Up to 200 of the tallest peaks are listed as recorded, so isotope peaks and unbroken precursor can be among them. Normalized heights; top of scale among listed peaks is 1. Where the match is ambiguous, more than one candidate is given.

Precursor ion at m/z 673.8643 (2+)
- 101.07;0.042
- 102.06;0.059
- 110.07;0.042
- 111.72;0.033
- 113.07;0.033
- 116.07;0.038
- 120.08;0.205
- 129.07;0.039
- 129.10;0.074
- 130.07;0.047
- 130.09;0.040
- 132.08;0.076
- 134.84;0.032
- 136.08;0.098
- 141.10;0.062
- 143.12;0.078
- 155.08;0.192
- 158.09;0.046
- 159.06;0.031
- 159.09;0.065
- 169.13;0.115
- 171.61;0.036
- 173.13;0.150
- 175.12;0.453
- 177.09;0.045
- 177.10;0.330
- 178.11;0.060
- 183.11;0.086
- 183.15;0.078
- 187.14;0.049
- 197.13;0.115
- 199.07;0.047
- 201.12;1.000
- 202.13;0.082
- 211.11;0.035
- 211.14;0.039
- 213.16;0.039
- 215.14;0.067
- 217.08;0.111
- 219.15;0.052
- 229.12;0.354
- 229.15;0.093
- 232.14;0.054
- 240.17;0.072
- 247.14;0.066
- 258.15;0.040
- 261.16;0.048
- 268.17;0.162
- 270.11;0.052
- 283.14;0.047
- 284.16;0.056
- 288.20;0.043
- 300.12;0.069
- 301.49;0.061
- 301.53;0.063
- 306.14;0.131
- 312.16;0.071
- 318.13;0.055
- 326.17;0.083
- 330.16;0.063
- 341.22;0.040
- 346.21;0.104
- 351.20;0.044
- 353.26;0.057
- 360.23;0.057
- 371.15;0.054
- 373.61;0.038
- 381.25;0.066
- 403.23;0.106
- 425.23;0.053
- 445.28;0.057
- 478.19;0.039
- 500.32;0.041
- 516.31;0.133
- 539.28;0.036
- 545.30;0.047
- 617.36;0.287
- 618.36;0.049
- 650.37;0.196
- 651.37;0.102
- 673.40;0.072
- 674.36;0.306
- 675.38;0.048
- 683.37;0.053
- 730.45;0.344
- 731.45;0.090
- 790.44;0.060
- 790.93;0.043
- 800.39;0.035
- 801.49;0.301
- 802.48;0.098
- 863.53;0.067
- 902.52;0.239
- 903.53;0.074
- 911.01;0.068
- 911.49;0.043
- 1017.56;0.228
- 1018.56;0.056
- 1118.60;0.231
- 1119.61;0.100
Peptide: DLTDTALTLLDR
Est. probability: 0.99
Mods: none
Monoisotopic mass: 1345.7089 Da
Precursor error: +3.8 ppm
Matched intensity: 46%
Bond coverage: 9 of 11
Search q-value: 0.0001
Neutral mass: 1345.714 Da
Residues the ladder does not order: D1-L2, L10-D11
Annotation: 175.12 y1, 403.23 y3, 516.31 y4, 617.36 y5, 730.45 y6, 801.49 y7, 902.52 y8, 1017.56 y9, 1118.60 y10, 229.12 b2, 330.16 b3, 158.09 y1-17, 211.11 b2-18, 312.16 b3-18, 201.12 a2, 187.14 int. LT-28, 197.13 int. LT-18, 199.07 int. TD-18, 215.14 int. LT, 217.08 int. TD, 300.12 int. TDT-18, 318.13 int. TDT, 202.13 a2 M+1, 903.53 y8 M+1, 1119.61 y10 M+1

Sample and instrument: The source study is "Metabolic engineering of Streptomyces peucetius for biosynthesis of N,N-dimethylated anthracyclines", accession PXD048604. Organism of origin: Streptomyces peucetius subsp. caesius. The peptides come from proteins digested with trypsin. Instrument: Q Exactive HF; fragmentation: HCD.